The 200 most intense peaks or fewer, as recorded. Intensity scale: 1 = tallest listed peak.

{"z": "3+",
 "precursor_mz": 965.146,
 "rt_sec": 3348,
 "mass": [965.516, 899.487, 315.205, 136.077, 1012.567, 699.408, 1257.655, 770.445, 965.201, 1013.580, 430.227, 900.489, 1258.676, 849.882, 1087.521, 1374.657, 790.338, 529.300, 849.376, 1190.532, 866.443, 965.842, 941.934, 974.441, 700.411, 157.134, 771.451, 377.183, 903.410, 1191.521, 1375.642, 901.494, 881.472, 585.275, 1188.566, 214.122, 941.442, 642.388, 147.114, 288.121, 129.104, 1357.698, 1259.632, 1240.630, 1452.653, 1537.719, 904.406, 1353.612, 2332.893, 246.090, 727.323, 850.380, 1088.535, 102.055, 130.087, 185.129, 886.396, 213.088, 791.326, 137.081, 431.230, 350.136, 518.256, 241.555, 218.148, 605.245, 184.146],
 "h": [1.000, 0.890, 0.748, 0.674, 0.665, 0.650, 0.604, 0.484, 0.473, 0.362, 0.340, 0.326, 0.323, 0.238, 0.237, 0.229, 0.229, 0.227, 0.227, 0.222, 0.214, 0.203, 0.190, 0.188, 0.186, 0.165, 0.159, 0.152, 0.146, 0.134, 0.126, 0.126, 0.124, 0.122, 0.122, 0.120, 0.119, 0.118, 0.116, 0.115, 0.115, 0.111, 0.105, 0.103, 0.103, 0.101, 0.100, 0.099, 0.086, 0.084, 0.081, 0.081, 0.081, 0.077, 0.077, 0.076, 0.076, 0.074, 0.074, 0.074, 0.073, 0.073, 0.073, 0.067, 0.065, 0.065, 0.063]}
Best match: ALPDGMGFNALTGEYVNMIEAGIVDPAK (very strong, 99%)
Modified residues: none
Theoretical neutral mass: 2892.4038 Da
Intensity explained: 64%
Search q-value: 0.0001
Protein match: Chaperonin GroEL (groEL, A0A1M6E6S5)
Measured neutral mass: 2892.416 Da
Residues the ladder does not order: A1-L2, P3-M6, G7-N9, G13-E14, N17-M18
Fragment ions: 102.06 (imm E), 129.10 (y1-H2O+), 130.09 (y1-NH3+), 136.08 (imm Y), 137.08 (imm Y iso1), 147.11 (y1+), 157.13 (a2+), 185.13 (b2+), 213.09 (int(PD)), 218.15 (y2+), 246.09 (int(NM)), 288.12 (int(TGE)), 315.21 (y3+), 350.14 (int(GEY)), 377.18 (int(YVN)), 430.23 (y4+), 431.23 (y4+ iso1), 529.30 (y5+), 585.28 (b6+), 605.25 (int(PDGMGF)), 642.39 (y6+), 699.41 (y7+), 700.41 (y7+ iso1), 770.45 (y8+), 771.45 (y8+ iso1), 881.47 (y9-H2O+), 886.40 (b9-NH3+), 899.49 (y9+), 900.49 (y9+ iso1), 901.49 (y9+ iso2), 903.41 (b9+), 904.41 (b9+ iso1), 974.44 (b10+), 1012.57 (y10+), 1087.52 (b11+), 1188.57 (b12+), 1240.63 (y12-NH3+), 1257.66 (y12+), 1374.66 (b14+), 1537.72 (b15+)

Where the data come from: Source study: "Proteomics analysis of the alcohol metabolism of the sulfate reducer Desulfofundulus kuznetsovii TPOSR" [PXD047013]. Species: Desulfofundulus sp. TPOSR. Recorded for this sample: strain: TPOSR (DSM 110707); genome: GCF_011393055.1; material: cells; treatment: lactate (20 mM) as electron donor; time: mid-exponential phase. Protein cleavage by trypsin. Acquired on Orbitrap Exploris 480 with HCD.